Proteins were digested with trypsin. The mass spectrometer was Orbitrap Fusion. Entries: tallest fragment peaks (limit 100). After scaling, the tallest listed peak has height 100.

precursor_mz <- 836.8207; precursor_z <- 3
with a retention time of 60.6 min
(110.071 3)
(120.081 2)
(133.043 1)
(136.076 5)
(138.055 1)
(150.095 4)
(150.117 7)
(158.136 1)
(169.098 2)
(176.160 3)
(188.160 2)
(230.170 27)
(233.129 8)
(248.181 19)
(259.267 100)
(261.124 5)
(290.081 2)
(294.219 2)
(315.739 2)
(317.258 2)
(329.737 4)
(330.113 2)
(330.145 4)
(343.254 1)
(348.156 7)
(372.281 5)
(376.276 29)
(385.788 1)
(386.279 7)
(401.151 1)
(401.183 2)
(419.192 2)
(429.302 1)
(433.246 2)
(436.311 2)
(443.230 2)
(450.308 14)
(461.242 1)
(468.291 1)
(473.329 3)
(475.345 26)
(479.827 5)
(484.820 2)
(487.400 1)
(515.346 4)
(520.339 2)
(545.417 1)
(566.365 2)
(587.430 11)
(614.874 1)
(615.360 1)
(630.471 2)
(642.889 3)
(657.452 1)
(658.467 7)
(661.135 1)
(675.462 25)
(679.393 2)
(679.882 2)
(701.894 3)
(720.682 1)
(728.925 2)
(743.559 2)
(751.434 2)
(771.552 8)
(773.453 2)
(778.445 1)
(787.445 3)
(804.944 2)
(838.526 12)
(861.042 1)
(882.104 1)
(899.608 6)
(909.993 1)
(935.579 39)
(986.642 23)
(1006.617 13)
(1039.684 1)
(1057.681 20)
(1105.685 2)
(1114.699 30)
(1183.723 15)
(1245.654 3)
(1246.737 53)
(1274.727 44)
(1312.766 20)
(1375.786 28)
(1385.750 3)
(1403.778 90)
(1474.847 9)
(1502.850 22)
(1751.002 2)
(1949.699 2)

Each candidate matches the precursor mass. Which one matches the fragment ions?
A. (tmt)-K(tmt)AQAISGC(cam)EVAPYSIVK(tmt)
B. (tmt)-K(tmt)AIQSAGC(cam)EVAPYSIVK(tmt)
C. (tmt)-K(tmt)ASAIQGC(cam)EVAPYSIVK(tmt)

B

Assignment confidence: high
Assignments:
| m/z | ion |
|---|---|
| 376.276 | y1 |
| 475.345 | y2 |
| 675.462 | y4 |
| 838.526 | y5 |
| 935.579 | y6 |
| 468.291 | y6++ |
| 1006.617 | y7 |
| 1105.685 | y8 |
| 587.430 | b1 |
| 294.219 | b1++ |
| 658.467 | b2 |
| 329.737 | b2++ |
| 771.552 | b3 |
| 386.279 | b3++ |
| 899.608 | b4 |
| 450.308 | b4++ |
| 986.642 | b5 |
| 1057.681 | b6 |
| 1114.699 | b7 |
| 1274.727 | b8 |
| 1403.778 | b9 |
| 1502.850 | b10 |
| 787.445 | b11++ |
| 657.452 | y4-H2O |
| 484.820 | b5-H2O++ |
| 520.339 | b6-H2O++ |
| 778.445 | b11-H2O++ |
| 630.471 | a2 |
| 743.559 | a3 |
| 1246.737 | a8 |
| 1375.786 | a9 |
| 1474.847 | a10 |
| 169.098 | int AP |
| 233.129 | int PY-CO |
| 261.124 | int PY |
| 290.081 | int C(cam)E |
| 330.145 | int PYS-H2O |
| 348.156 | int PYS |
| 419.192 | int APYS |
| 461.242 | int PYSI |
| 133.043 | imm C(cam) |
| 136.076 | imm Y |
| 230.170 | tag ion |